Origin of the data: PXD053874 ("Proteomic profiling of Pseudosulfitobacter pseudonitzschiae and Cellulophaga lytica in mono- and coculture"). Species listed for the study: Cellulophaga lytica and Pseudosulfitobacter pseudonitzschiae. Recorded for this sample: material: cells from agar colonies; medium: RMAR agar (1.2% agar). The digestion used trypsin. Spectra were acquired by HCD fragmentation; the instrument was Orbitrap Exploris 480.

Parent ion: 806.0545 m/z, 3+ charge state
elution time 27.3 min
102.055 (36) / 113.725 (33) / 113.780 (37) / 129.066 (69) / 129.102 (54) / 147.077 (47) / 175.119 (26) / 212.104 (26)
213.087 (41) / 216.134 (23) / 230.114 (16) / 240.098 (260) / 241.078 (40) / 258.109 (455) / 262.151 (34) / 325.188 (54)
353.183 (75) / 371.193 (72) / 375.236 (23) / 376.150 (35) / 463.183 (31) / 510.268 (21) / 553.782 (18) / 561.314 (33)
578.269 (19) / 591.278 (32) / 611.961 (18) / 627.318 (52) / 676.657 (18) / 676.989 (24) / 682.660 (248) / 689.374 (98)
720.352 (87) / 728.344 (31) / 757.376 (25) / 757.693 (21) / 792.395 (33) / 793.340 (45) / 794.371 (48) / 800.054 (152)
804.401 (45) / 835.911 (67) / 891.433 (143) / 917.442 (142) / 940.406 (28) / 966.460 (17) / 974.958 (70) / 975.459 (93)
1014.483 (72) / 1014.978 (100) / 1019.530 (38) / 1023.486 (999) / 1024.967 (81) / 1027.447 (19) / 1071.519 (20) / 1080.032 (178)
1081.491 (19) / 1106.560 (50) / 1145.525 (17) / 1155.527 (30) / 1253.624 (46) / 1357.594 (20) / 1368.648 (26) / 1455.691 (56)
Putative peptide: EQLPDYSKSDFSKSDQWISR - secure
Molecular formula: C106H158N28O37 | Precursor error: +3.1 ppm | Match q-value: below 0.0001 | From protein: Glutamine--scyllo-inositol transaminase (Celly_3038, F0RDB3) | Location: 348-367 | Observed mass: 2415.142 Da | Order not fixed by the main ion series: E1-Q2
Fragment annotation:
y1 +R: 175.119
y2 +S: 262.151
y3 +I: 375.236
y4 +W: 561.314
y5 +Q: 689.374
y6 +D: 804.401
y7 +S: 891.433
y8 +K: 1019.530
y8++: 510.268
y9 +S: 1106.560
y9++: 553.782
y10 +F: 1253.624
y10++: 627.318
y11 +D: 1368.648
y12 +S: 1455.691
y12++: 728.344
y13++ +K: 792.395
y14++ +S: 835.911
y15++ +Y: 917.442
y16++ +D: 974.958
y17++ +P: 1023.486
y17+++: 682.660
y18++ +L: 1080.032
y18+++: 720.352
b2 +EQ: 258.109
b3 +L: 371.193
y17-H2O++: 1014.483
y17-NH3++: 1014.978
y18-NH3++: 1071.519
b2-H2O: 240.098
b3-H2O: 353.183
a1: 102.055
a2: 230.114
parent-H2O+++: 800.054
int. PD: 213.087
int. SK: 216.134
int. PDY: 376.150
int. PDYS: 463.183
int. PDYSK: 591.278
y16++ isotope: 975.459